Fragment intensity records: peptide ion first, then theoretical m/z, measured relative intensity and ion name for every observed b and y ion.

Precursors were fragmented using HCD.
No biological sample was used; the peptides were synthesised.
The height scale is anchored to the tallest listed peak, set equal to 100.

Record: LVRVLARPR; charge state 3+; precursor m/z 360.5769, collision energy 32
136.589|2.5% [y2^2+] 175.119|100.0% [y1] 185.134|2.5% [b3^2+] 213.160|10.0% [b2] 234.668|2.5% [b4^2+]
250.159|5.0% [y4^2+] 272.172|45.0% [y2] 306.701|10.0% [y5^2+] 356.235|40.0% [y6^2+] 369.261|22.5% [b3]
434.285|5.0% [y7^2+] 453.306|12.5% [b8^2+] 468.329|20.0% [b4] 483.820|5.0% [y8^2+] 499.310|10.0% [y4]
581.413|10.0% [b5] 612.394|10.0% [y5] 652.450|10.0% [b6] 711.462|5.0% [y6]

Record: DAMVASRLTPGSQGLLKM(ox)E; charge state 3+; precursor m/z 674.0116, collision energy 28
148.060|12.0% [y1] 187.071|21.0% [b2] 295.096|14.0% [y2] 318.112|47.0% [b3] 366.179|6.0% [b7^2+]
417.180|16.0% [b4] 417.723|2.0% [y7^2+] 423.191|17.0% [y3] 473.245|9.0% [b9^2+] 488.217|4.0% [b5]
536.275|13.0% [y4] 538.276|65.0% [y10^2+] 588.800|6.0% [y11^2+] 593.798|2.0% [b12^2+] 645.342|2.0% [y12^2+]
649.359|5.0% [y5] 686.338|4.0% [b14^2+] 706.380|23.0% [y6] 723.393|5.0% [y13^2+] 731.350|3.0% [b7]
766.909|20.0% [y14^2+] 802.427|100.0% [y15^2+] 834.439|4.0% [y7] 844.435|12.0% [b8] 851.961|63.0% [y16^2+]
917.482|26.0% [y17^2+] 921.471|3.0% [y8] 936.987|3.0% [b18^2+] 945.482|44.0% [b9] 978.492|4.0% [y9]
1075.545|25.0% [y10] 1099.556|3.0% [b11]

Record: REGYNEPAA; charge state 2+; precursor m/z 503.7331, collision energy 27
161.092|2.0% [y2] 258.145|37.0% [y3] 310.643|1.0% [b5^2+] 375.164|15.0% [b6^2+] 423.691|9.0% [b7^2+]
459.209|3.0% [b8^2+] 506.236|4.0% [b4] 620.279|13.0% [b5] 721.315|10.0% [y7] 749.321|100.0% [b6]
917.411|5.0% [b8]

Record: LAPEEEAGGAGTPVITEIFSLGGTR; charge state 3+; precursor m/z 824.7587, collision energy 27
175.119|5.0% [y1] 185.128|7.0% [b2] 276.167|4.0% [y2] 333.188|20.0% [y3] 390.210|60.0% [y4]
425.743|3.0% [y8^2+] 503.294|26.0% [y5] 590.326|59.0% [y6] 597.330|3.0% [y11^2+] 669.309|10.0% [b6]
695.390|24.0% [y13^2+] 737.394|100.0% [y7] 740.346|14.0% [b7] 797.368|6.0% [b8] 850.478|57.0% [y8]
854.389|9.0% [b9] 902.484|4.0% [y19^2+] 925.426|16.0% [b10] 979.521|29.0% [y9] 982.448|7.0% [b11]
1080.568|52.0% [y10] 1083.495|39.0% [b12] 1144.574|3.0% [y23^2+] 1193.652|20.0% [y11] 1279.616|21.0% [b14]
1292.721|4.0% [y12] 1389.774|16.0% [y13] 1392.701|7.0% [b15] 1622.791|3.0% [b17]

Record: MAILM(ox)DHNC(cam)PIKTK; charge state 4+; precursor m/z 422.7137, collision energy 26
147.113|5.0% [y1] 203.085|11.0% [b2] 248.160|10.0% [y2] 293.700|2.0% [y5^2+] 316.169|2.0% [b3]
376.255|7.0% [y3] 430.737|2.0% [y7^2+] 458.229|20.0% [y11^3+] 495.923|17.0% [y12^3+] 499.266|8.0% [y8^2+]
519.602|6.0% [y13^3+] 551.728|1.0% [b9^2+] 556.779|11.0% [y9^2+] 586.392|11.0% [y5] 630.297|36.0% [y10^2+]
686.839|100.0% [y11^2+] 743.381|5.0% [y12^2+] 746.423|1.0% [y6] 860.466|3.0% [y7]